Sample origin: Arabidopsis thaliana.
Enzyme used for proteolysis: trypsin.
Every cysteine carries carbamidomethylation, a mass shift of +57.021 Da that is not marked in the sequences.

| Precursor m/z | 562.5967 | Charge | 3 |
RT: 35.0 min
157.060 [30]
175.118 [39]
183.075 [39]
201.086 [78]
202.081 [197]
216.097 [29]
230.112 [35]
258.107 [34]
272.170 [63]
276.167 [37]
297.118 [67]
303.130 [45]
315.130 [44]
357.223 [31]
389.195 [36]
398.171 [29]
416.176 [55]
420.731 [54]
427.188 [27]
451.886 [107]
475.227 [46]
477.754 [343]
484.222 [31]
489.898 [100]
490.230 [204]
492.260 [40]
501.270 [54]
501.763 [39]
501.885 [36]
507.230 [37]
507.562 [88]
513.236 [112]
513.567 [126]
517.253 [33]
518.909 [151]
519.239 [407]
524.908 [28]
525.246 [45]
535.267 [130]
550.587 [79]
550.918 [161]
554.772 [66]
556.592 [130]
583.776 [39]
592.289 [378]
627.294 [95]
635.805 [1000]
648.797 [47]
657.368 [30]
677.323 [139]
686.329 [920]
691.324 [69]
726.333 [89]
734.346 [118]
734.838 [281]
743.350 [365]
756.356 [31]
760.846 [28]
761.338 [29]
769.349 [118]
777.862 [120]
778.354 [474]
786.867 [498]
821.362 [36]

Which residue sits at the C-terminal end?
R (arginine).

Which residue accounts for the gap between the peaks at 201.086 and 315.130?
The observed gap, 114.044, agrees with the residue mass of asparagine (N), 114.043.

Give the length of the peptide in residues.
Number of residues: 14.

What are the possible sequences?
1) [Acetyl]-ASNTSNDNFQHRPR (0.99)

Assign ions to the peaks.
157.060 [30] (?)
175.118 [39] (y1)
183.075 [39] (b2-H2O)
201.086 [78] (b2)
202.081 [197] (internal-SN)
216.097 [29] (internal-NT)
230.112 [35] (?)
258.107 [34] (?)
272.170 [63] (y2)
276.167 [37] (?)
297.118 [67] (b3-H2O)
303.130 [45] (internal-SNT)
315.130 [44] (b3)
357.223 [31] (?)
389.195 [36] (?)
398.171 [29] (?)
416.176 [55] (b4)
420.731 [54] (y6^2+)
427.188 [27] (?)
451.886 [107] (?)
475.227 [46] (?)
477.754 [343] (y7^2+)
484.222 [31] (?)
489.898 [100] (?)
490.230 [204] (?)
492.260 [40] (?)
501.270 [54] (?)
501.763 [39] (?)
501.885 [36] (?)
507.230 [37] (?)
507.562 [88] (?)
513.236 [112] (?)
513.567 [126] (?)
517.253 [33] (?)
518.909 [151] (?)
519.239 [407] (?)
524.908 [28] (?)
525.246 [45] (?)
535.267 [130] (y8^2+)
550.587 [79] (?)
550.918 [161] (?)
554.772 [66] (?)
556.592 [130] (prec-H2O^3+)
583.776 [39] (y9-NH3^2+)
592.289 [378] (y9^2+)
627.294 [95] (y10-NH3^2+)
635.805 [1000] (y10^2+)
648.797 [47] (?)
657.368 [30] (?)
677.323 [139] (y11-H2O^2+)
686.329 [920] (y11^2+)
691.324 [69] (?)
726.333 [89] (?)
734.346 [118] (y12-H2O^2+)
734.838 [281] (y12-NH3^2+)
743.350 [365] (y12^2+)
756.356 [31] (?)
760.846 [28] (?)
761.338 [29] (?)
769.349 [118] (?)
777.862 [120] (y13-H2O^2+)
778.354 [474] (y13-NH3^2+)
786.867 [498] (y13^2+)
821.362 [36] (?)